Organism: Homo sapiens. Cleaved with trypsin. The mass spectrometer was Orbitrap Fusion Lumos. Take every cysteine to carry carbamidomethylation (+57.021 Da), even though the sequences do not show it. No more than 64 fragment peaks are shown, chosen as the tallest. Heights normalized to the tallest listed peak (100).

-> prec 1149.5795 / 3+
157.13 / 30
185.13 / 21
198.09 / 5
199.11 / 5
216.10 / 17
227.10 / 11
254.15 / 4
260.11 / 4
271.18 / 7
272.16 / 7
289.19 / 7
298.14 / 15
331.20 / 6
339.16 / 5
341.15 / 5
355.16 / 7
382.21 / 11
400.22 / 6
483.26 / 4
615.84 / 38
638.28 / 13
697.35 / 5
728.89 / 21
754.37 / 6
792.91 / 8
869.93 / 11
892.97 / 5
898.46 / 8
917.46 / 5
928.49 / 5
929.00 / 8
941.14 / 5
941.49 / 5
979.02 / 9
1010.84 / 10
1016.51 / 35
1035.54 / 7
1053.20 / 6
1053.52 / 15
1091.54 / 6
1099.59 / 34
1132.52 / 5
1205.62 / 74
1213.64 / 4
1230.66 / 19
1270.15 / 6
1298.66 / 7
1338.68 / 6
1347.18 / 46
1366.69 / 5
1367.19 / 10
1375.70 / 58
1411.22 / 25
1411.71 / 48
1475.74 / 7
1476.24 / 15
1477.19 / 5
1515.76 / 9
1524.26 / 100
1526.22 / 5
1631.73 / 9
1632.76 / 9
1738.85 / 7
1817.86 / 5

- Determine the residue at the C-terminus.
  That is arginine (R).

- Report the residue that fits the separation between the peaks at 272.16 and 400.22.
  The observed gap, 128.06, agrees with the residue mass of glutamine (Q), 128.06.

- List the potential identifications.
  #1 ALSQPEAGPGEPDQLTASLQPEPPAPARPSAGGPR, probability 0.99

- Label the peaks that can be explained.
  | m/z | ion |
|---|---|
| 157.13 | a2 |
| 185.13 | b2 |
| 198.09 | int(SQ-H2O) |
| 199.11 | int(PE-CO) |
| 216.10 | int(SQ) |
| 227.10 | int(PE) |
| 254.15 | b3-H2O |
| 272.16 | b3 |
| 298.14 | int(PEA) |
| 341.15 | int(PDQ) |
| 355.16 | int(QPE) |
| 382.21 | b4-H2O |
| 400.22 | b4 |
| 483.26 | y10 2+ |
| 615.84 | y13 2+ |
| 697.35 | b7 |
| 728.89 | y15 2+ |
| 754.37 | b8 |
| 792.91 | y16 2+ |
| 892.97 | y18 2+ |
| 928.49 | y19 2+ |
| 929.00 | y19 2+ iso1 |
| 979.02 | y20 2+ |
| 1099.59 | y22 2+ |
| 1205.62 | y24 2+ |
| 1213.64 | y13-NH3 |
| 1230.66 | y13 |
| 1270.15 | y25 2+ |
| 1298.66 | y26 2+ |
| 1338.68 | y27-NH3 2+ |
| 1347.18 | y27 2+ |
| 1366.69 | y28-H2O 2+ |
| 1367.19 | y28-NH3 2+ |
| 1375.70 | y28 2+ |
| 1411.22 | y29 2+ |
| 1411.71 | y29 2+ iso1 |
| 1475.74 | y30 2+ |
| 1476.24 | y30 2+ iso1 |
| 1515.76 | y31-NH3 2+ |
| 1524.26 | y31 2+ |

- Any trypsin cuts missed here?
  None.

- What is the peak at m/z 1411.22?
  At m/z 1411.22 the ion is y29 2+, which denotes the last 29 residues (AGPGEPDQLTASLQPEPPAPARPSAGGPR), charge 2+.

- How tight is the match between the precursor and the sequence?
  Calculated m/z 1149.5815 implies an error of -1.7 ppm.

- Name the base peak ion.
  m/z 1524.26 = y31 2+; the last 31 residues (PEAGPGEPDQLTASLQPEPPAPARPSAGGPR), charge 2+.